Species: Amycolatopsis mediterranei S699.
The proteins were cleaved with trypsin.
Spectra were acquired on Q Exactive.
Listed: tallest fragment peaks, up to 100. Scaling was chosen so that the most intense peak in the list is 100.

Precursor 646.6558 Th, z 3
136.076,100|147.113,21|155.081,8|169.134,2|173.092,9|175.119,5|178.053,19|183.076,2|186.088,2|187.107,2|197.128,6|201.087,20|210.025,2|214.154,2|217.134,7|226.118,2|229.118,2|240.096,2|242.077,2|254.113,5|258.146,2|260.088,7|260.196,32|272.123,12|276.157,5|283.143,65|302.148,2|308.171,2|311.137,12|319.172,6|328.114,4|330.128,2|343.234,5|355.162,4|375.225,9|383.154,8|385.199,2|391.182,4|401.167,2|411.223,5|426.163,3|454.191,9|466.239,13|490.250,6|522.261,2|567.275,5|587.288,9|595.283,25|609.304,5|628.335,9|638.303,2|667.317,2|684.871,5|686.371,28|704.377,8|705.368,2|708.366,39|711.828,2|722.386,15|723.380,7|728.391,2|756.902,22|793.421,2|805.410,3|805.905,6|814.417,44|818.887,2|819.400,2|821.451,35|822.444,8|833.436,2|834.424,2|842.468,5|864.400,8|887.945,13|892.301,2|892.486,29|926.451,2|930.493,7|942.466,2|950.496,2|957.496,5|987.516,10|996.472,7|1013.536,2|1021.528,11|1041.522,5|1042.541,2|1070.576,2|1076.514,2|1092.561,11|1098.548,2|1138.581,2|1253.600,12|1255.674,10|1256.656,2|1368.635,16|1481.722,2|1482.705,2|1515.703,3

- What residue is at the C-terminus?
  Lysine, symbol K.

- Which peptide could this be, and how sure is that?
  1. YFDGSLGQIDRVPDDLK (near certain)

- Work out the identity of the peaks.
  y1+ (147.11); y2+ (260.20); y3+ (375.23); y4+ (490.25); y6+ (686.37); y7+ (842.47); y8+ (957.50); y9+ (1070.58); y11+ (1255.67); y11++ (628.34); y12++ (684.87); y13++ (728.39); y14++ (756.90); y15++ (814.42); y16++ (887.95); b2+ (311.14); b3+ (426.16); y15-H2O++ (805.41); y15-NH3++ (805.91); a2+ (283.14); internal VP-CO (169.13); internal GQ (186.09); internal VP (197.13); internal ID (229.12); internal DGS-H2O (242.08); internal GSL (258.15); internal DGS (260.09); internal PDD (328.11); immonium Y (136.08)
Probably mixed in: EAAEALLEFGSR [z=2] - y1+ (175.12); b2+ (201.09); b3+ (272.12); y3+ (319.17); b4+ (401.17); y4+ (466.24); y5+ (595.28); y6+ (708.37); y7+ (821.45); y8+ (892.49); y9+ (1021.53); y10+ (1092.56)